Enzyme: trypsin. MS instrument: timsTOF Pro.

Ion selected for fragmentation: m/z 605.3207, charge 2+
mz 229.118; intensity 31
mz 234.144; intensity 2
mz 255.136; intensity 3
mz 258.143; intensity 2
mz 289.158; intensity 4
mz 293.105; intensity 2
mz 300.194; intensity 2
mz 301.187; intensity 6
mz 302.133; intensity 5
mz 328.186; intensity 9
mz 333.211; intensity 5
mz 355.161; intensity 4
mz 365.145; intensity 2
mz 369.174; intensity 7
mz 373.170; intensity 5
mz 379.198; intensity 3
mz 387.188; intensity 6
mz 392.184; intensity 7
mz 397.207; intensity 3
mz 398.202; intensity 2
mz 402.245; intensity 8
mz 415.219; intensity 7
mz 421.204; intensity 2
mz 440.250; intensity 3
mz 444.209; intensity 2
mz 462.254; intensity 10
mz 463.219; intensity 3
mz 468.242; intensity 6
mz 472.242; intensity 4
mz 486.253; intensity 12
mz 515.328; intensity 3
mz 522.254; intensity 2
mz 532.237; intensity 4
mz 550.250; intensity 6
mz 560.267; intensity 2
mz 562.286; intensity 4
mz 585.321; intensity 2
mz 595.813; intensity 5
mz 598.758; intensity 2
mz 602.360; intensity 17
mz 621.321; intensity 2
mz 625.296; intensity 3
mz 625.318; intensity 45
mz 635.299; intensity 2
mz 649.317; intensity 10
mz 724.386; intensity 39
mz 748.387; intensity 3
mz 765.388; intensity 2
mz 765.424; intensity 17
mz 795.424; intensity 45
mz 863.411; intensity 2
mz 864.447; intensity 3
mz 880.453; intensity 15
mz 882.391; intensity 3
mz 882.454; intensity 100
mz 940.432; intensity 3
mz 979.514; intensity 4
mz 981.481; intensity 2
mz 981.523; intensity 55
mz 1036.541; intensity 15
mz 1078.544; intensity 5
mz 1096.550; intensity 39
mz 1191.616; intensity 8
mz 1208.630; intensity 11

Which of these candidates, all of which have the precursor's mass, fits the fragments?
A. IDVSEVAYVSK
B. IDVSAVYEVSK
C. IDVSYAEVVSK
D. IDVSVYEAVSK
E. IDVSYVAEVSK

Choose B, IDVSAVYEVSK. Totals of matched b and y ions: 9 for A, 15 for B, 10 for C, 9 for D and 11 for E.

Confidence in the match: confident
Identified fragments: 234.144 y2, 333.211 y3, 462.254 y4, 625.318 y5, 724.386 y6, 795.424 y7, 882.454 y8, 981.523 y9, 1096.550 y10, 229.118 b2, 328.186 b3, 415.219 b4, 486.253 b5, 585.321 b6, 748.387 b7, 864.447 y8-H2O, 1078.544 y10-H2O, 397.207 b4-H2O, 468.242 b5-H2O, 300.194 a3, 258.143 int(VSA), 302.133 int(DVS), 373.170 int(DVSA), 392.184 int(VYE), 421.204 int(SAVY), 463.219 int(AVYE)
Apparently also in the isolation window: ATGVDYSILGGR, charge 2, m/z 604.82; its peaks: 289.158 y3, 402.245 y4, 444.209 b5, 515.328 y5, 602.360 y6, 765.424 y7, 880.453 y8, 979.514 y9, 1036.541 y10